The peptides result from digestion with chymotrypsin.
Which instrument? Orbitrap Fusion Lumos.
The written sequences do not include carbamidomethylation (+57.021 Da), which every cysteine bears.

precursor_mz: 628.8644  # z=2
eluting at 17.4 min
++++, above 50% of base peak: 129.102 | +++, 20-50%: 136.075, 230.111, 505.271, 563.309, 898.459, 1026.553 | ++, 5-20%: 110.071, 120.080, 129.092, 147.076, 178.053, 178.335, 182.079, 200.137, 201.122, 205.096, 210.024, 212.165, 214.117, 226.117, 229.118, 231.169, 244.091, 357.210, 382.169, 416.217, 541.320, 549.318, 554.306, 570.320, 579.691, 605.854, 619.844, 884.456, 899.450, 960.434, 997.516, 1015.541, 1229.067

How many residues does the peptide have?
Number of residues: 11.

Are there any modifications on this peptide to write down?
No reportable modification.

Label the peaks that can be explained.
231.169	y2
357.210	b3
505.271	b9-17^2
554.306	b10-18^2
563.309	b10^2
898.459	b8
997.516	y9-18
1015.541	y9
1026.553	b9

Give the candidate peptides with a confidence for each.
KIDALNENKVL, probability 0.99

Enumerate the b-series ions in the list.
b3, b8, b9 and b10.

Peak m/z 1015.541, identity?
You are looking at y9 at m/z 1015.541, which corresponds to the last 9 residues (DALNENKVL), charge 1+.

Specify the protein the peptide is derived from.
Beta-lactoglobulin (LGB, P02754, Bos taurus), residues 99 to 109.

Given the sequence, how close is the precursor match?
m/z (calc) = 628.8641; error = +0.5 ppm.